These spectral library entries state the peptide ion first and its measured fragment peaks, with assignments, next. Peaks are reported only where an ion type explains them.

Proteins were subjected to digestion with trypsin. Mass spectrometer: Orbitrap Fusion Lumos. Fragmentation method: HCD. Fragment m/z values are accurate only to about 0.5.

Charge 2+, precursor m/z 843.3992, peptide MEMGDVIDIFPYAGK
<peaks>
1426.84 ... 91 y13 M+1
1425.80 ... 149 y13
1295.65 ... 115 y12 M+1
1294.72 ... 213 y12
1237.72 ... 84 y11
1122.64 ... 108 y10
1024.52 ... 214 y9 M+1
1023.59 ... 413 y9
911.49 ... 187 y8 M+1
910.47 ... 397 y8
796.39 ... 71 y7 M+1
795.47 ... 141 y7
683.37 ... 176 y6 M+1
682.39 ... 416 y6
663.26 ... 87 b6
564.18 ... 153 b5
546.22 ... 100 b5-H2O
536.28 ... 249 y5 M+1
535.33 ... 999 y5
517.31 ... 89 y5-H2O
438.22 ... 93 y4
375.14 ... 123 b3-NH3
275.19 ... 140 y3
261.09 ... 654 b2
243.13 ... 88 b2-H2O
233.11 ... 365 a2
204.12 ... 90 y2
</peaks>
Confidence in the match: 0.99

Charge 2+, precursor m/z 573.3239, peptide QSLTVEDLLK
<peaks>
1018.62 ... 59 y9 M+1
1017.56 ... 82 y9
981.54 ... 57 b9-H2O
931.61 ... 107 y8 M+1
930.56 ... 173 y8
868.47 ... 119 b8-H2O
818.47 ... 185 y7 M+1
817.50 ... 466 y7
755.42 ... 174 b7-H2O
717.45 ... 110 y6 M+1
716.46 ... 291 y6
618.39 ... 101 y5 M+1
617.41 ... 347 y5
599.36 ... 52 y5-H2O
564.57 ... 999 prec-H2O(2+)
488.34 ... 80 y4
413.25 ... 142 b4-NH3
373.28 ... 68 y3
329.16 ... 50 b3
312.17 ... 83 b3-NH3
311.20 ... 63 b3-H2O
260.19 ... 75 y2
216.12 ... 86 b2
199.13 ... 86 b2-NH3
198.11 ... 72 b2-H2O
188.12 ... 51 a2
</peaks>
Confidence in the match: 0.99

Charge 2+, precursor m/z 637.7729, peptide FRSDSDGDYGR
<peaks>
1110.53 ... 43 y10-NH3
1101.46 ... 46 b10 M+1
1100.45 ... 105 b10
1044.46 ... 42 b9 M+1
1043.43 ... 71 b9
972.43 ... 150 y9 M+1
971.45 ... 325 y9
884.41 ... 71 y8
881.37 ... 383 b8 M+1
880.38 ... 999 b8
770.37 ... 98 y7 M+1
769.39 ... 243 y7
765.35 ... 38 b7
709.34 ... 109 b6 M+1
708.37 ... 440 b6
682.37 ... 43 y6
628.67 ... 180 prec-H2O(2+)
593.33 ... 53 b5
568.31 ... 104 y5 M+1
567.33 ... 428 y5
507.32 ... 55 b4 M+1
506.34 ... 206 b4
489.36 ... 39 b4-NH3
396.27 ... 151 y3 M+1
395.28 ... 860 y3
378.23 ... 54 y3-NH3
304.24 ... 69 b2
287.20 ... 158 b2-NH3
232.18 ... 45 y2
215.21 ... 65 y2-NH3
175.15 ... 132 y1
158.09 ... 57 y1-NH3
</peaks>
Confidence in the match: 0.99

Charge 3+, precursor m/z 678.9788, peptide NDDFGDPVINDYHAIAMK
<peaks>
1372.74 ... 110 y12 M+1
1371.76 ... 144 y12
1274.68 ... 108 y11
1176.61 ... 278 y10 M+1
1175.64 ... 434 y10
1063.55 ... 297 y9 M+1
1062.55 ... 503 y9
949.52 ... 58 y8 M+1
948.54 ... 139 y8
833.51 ... 140 y7
772.55 ... 108 y14(2+)
744.15 ... 89 y13(2+)
686.63 ... 999 y12(2+)
671.47 ... 60 y6 M+1
670.42 ... 135 y6
638.16 ... 78 y11(2+)
588.48 ... 243 y10(2+)
533.34 ... 131 y5
532.03 ... 124 y9(2+)
462.29 ... 90 y4
417.23 ... 90 y7(2+)
349.24 ... 162 y3
345.16 ... 330 b3
328.09 ... 100 b3-NH3
327.15 ... 62 b3-H2O
278.19 ... 85 y2
230.10 ... 461 b2
213.05 ... 121 b2-NH3
202.12 ... 132 a2
</peaks>
Confidence in the match: 0.99